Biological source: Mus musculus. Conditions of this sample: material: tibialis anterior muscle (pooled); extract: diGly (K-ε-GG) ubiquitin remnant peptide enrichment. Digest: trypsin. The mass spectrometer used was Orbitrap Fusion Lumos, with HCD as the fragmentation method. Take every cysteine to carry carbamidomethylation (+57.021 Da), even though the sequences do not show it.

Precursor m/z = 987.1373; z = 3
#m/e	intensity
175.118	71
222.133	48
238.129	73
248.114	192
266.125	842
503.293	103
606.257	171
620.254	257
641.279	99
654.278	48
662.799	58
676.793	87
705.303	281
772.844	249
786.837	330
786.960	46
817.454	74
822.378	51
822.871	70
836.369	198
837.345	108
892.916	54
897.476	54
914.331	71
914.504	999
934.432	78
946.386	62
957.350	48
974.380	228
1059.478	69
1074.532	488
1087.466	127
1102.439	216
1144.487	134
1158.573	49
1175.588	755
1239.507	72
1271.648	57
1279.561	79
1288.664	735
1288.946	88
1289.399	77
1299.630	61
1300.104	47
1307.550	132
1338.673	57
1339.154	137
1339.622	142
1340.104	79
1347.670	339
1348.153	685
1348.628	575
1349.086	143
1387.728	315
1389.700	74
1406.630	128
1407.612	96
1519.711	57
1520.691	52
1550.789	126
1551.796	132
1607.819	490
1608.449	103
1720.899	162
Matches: {"AGHPFMW[Dioxidation]NEHLGYVLTCPSNLGTGLR": "80%", "AGHPFM[Dioxidation]WNEHLGYVLTCPSNLGTGLR": "5%"}
The doubt is over which residue is modified.
From protein: Creatine kinase M-type (Ckm, P07310); Taxon: Mus musculus
Interpreted peaks (first sequence): 175.118 is y1, 238.129 is a3, 248.114 is b3-H2O, 266.125 is b3, 503.293 is y5, 620.254 is b10(2+), 641.279 is b6, 676.793 is b11(2+), 705.303 is b12(2+), 786.837 is b13(2+), 817.454 is y8, 836.369 is b14(2+), 892.916 is b15(2+), 897.476 is y9-NH3, 914.504 is y9, 934.432 is b16-H2O(2+), 1074.532 is y10, 1102.439 is b9, 1158.573 is y11-NH3, 1175.588 is y11, 1239.507 is b10, 1271.648 is y12-NH3, 1288.664 is y12, 1387.728 is y13, 1550.789 is y14, 1551.796 is y14 M+1, 1607.819 is y15, 1720.899 is y16